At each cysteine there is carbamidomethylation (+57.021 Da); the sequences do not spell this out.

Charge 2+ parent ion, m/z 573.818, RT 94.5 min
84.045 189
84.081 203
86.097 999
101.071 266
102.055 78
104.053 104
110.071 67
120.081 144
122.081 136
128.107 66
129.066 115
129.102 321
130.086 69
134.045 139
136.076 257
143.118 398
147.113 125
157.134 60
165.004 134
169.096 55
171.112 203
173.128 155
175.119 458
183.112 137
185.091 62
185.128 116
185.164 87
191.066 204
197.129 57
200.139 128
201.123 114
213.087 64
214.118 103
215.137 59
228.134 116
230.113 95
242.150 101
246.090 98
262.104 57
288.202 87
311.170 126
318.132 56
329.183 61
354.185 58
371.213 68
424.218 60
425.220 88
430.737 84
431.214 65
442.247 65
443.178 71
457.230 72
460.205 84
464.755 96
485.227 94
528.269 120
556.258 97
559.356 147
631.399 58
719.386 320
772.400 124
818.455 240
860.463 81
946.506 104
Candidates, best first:
1. VTQVCSALLR (confidence 0.99)
Elemental formula: C48H87N15O15S
Monoisotopic mass: 1145.6227 Da
Share of listed intensity explained: 39%
Bond coverage: 6 of 9
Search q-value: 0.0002
Measured neutral mass: 1145.621 Da
Order taken from the database: V1-T2, S6-L8
Fragment annotation: 84.045 -> Q-NH3 immonium, 86.097 -> L/I immonium, 101.071 -> Q immonium, 173.128 -> a2, 175.119 -> y1, 183.112 -> b2-H2O, 201.123 -> b2, 288.202 -> y2, 311.170 -> b3-H2O, 329.183 -> b3, 464.755 -> y8-H2O(2+), 559.356 -> y5, 719.386 -> y6, 818.455 -> y7, 946.506 -> y8

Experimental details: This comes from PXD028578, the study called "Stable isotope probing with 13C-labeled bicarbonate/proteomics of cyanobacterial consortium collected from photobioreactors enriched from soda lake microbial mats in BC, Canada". The digestion used trypsin. Which instrument and fragmentation? Q Exactive and HCD.